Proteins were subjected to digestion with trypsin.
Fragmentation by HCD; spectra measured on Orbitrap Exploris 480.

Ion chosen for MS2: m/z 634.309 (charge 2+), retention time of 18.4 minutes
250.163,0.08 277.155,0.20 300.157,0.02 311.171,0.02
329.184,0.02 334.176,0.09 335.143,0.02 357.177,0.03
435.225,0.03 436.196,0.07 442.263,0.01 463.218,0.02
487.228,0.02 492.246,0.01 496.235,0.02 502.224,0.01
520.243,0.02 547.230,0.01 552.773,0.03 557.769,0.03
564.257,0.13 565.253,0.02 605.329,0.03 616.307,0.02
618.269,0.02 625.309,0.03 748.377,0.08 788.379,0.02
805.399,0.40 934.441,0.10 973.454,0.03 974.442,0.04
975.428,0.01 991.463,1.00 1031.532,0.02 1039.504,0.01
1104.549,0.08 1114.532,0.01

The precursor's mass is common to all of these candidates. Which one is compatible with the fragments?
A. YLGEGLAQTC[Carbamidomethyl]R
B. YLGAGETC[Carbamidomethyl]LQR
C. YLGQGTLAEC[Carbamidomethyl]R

(A)
Matching b and y ions: 13 for A, 7 for B and 8 for C.

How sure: very strong
Ions assigned:
mz,ion
991.463,y9
805.399,y7
277.155,b2
564.257,y4
934.441,y8
334.176,b3
748.377,y6
1104.549,y10
436.196,y3
974.442,y9-NH3
552.773,y10^2
435.225,a4
357.177,internal-LGEG
625.309,precursor-H2O^2
973.454,y9-H2O
463.218,b4
487.228,y9-H2O^2
300.157,internal-LGE
618.269,y5-NH3
520.243,b5
788.379,y7-NH3
496.235,y9^2
492.246,a5
547.230,y4-NH3